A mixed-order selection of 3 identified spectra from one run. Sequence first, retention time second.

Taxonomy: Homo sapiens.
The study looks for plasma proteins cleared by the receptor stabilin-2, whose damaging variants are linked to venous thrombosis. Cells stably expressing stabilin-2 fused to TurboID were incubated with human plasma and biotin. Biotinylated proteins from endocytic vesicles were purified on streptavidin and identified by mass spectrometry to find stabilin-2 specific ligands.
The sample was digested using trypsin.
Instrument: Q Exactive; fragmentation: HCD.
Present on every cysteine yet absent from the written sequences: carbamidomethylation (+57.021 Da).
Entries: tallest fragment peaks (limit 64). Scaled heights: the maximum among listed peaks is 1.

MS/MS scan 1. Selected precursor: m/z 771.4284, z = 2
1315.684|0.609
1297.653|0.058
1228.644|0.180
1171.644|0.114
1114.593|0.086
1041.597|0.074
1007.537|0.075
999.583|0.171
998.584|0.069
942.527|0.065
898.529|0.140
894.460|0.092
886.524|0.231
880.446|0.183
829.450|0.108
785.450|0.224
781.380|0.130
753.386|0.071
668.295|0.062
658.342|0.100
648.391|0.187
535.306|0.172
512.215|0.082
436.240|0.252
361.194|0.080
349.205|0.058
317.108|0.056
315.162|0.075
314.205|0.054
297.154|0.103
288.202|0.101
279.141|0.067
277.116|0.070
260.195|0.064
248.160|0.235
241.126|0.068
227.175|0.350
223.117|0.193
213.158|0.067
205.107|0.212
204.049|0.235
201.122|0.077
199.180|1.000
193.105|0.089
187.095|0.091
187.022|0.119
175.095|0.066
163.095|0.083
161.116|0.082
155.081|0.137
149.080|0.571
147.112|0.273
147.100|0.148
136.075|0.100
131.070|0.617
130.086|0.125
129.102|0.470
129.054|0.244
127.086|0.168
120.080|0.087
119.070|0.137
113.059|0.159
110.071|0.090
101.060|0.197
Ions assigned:
- immonium H, 110.071
- y1-H2O+, 129.102
- y1-NH3+, 130.086
- y1+, 147.112
- a2+, 199.180
- internal-LS, 201.122
- internal-LV, 213.158
- b2+, 227.175
- y2+, 248.160
- b3+, 314.205
- internal-LSGG, 315.162
- internal-SGGN(+0.98), 317.108
- y3+, 349.205
- y4+, 436.240
- y5+, 535.306
- y6+, 648.391
- y13++, 658.342
- y7+, 785.450
- b9+, 894.460
- y8+, 898.529
- y9+, 999.583
- b10+, 1007.537
- y10+, 1114.593
- y11+, 1171.644
- y12+, 1228.644
- y13-H2O+, 1297.653
- y13+, 1315.684
Matches:
#1 LLSGGN(+0.98)TLHLVSTTK: secure
Recorded at 46.2 min

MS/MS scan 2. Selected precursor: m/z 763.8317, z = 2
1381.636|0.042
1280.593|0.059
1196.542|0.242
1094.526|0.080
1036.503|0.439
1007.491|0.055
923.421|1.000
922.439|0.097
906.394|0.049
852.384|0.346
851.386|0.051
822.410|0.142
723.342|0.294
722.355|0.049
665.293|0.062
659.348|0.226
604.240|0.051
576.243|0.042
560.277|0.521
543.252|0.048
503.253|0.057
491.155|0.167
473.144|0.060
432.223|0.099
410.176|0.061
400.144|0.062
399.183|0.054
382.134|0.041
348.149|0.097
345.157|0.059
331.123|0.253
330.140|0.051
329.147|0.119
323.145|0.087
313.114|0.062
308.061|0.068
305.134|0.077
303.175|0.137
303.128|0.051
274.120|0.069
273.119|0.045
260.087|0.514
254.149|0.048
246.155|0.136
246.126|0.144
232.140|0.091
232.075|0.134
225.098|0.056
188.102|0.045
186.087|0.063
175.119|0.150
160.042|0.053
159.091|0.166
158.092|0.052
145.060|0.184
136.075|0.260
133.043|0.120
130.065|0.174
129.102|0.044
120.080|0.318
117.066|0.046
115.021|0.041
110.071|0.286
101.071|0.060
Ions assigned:
- immonium Q, 101.071
- a2+, 117.066
- immonium C(cam), 133.043
- immonium Y, 136.075
- b2+, 145.060
- y1-NH3+, 158.092
- y1+, 175.119
- internal-AC, 232.075
- y2+, 232.140
- internal-CI-CO, 246.126
- b3+, 260.087
- internal-CI, 274.120
- a4+, 303.128
- y3+, 303.175
- b4-H2O+, 313.114
- internal-QQ(+0.98)A, 329.147
- b4+, 331.123
- internal-ACI, 345.157
- y4+, 432.223
- b5-H2O+, 473.144
- b5+, 491.155
- y5-NH3+, 543.252
- y5+, 560.277
- a6+, 576.243
- b6+, 604.240
- y6+, 723.342
- y7+, 852.384
- y8-NH3+, 906.394
- y8+, 923.421
- y9+, 1036.503
- y10+, 1196.542
Matches:
#1 SGDACIAEYQQ(+0.98)AGR: probable
Recorded at 38.0 min

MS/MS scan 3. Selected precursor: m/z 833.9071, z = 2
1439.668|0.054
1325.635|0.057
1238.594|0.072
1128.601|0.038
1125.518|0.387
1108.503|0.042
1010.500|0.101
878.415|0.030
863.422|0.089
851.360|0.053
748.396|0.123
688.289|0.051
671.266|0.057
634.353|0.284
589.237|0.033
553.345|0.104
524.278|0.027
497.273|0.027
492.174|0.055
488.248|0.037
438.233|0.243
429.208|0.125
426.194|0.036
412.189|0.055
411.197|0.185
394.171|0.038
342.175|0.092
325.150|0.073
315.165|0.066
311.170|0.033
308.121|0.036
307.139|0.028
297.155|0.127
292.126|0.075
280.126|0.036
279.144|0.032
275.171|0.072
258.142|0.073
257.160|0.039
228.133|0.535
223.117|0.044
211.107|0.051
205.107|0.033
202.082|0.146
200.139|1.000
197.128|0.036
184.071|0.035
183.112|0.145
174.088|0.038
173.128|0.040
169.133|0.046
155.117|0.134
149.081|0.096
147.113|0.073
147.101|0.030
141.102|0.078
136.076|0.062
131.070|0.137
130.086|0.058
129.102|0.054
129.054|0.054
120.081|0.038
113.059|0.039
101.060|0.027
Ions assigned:
- immonium F, 120.081
- y1-H2O+, 129.102
- y1-NH3+, 130.086
- immonium Y, 136.076
- y1+, 147.113
- internal-PV-CO, 169.133
- internal-NS-CO, 174.088
- internal-NS-H2O, 184.071
- internal-PV, 197.128
- a2+, 200.139
- internal-NS, 202.082
- b2-NH3+, 211.107
- b2+, 228.133
- y2-H2O+, 257.160
- y2-NH3+, 258.142
- y2+, 275.171
- internal-YQ, 292.126
- internal-INS-H2O, 297.155
- internal-NPV, 311.170
- internal-INS, 315.165
- b3-NH3+, 325.150
- b3+, 342.175
- b4-H2O+, 411.197
- internal-DNPV, 426.194
- b4+, 429.208
- y3+, 438.233
- internal-PVYQ, 488.248
- internal-N(+0.98)FDN, 492.174
- b5-H2O+, 524.278
- y5+, 634.353
- y6+, 748.396
- y7+, 863.422
- y8+, 1010.500
- y9+, 1125.518
- y10+, 1238.594
- y11+, 1325.635
- y12+, 1439.668
Matches:
#1 NINSIN(+0.98)FDNPVYQK: secure
Recorded at 49.1 min